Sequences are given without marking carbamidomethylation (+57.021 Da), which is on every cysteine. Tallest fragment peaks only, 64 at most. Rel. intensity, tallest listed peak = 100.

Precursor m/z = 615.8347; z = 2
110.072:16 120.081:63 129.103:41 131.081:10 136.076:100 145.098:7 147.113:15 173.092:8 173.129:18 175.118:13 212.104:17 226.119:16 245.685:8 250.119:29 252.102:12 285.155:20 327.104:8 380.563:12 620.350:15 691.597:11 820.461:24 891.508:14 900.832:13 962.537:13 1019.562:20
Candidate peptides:
1) NPGAASIIQGFR: confident
Mods: none | Precursor mass error: +2.6 ppm | Share of listed intensity explained: 40% | Backbone bonds with an ion: 6 of 11 | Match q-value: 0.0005 | Protein match: Uncharacterized protein (TPE_0042, S5ZR86) | Location: 119-130
Matched peaks:
mz,ion
120.081,imm. F
175.118,y1
212.104,b2
226.119,internal PGA
252.102,b3-NH3
620.350,y5
820.461,y7
891.508,y8
962.537,y9
1019.562,y10

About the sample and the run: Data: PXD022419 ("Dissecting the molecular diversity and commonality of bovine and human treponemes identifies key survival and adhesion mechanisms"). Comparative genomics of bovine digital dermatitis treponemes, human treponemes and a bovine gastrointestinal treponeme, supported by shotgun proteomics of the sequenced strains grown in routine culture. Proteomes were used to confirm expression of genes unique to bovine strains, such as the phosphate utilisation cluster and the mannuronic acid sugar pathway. Conditions of this sample: organism: Treponema pedis; material: cell pellet. Digestion: trypsin. Data acquired on Q Exactive.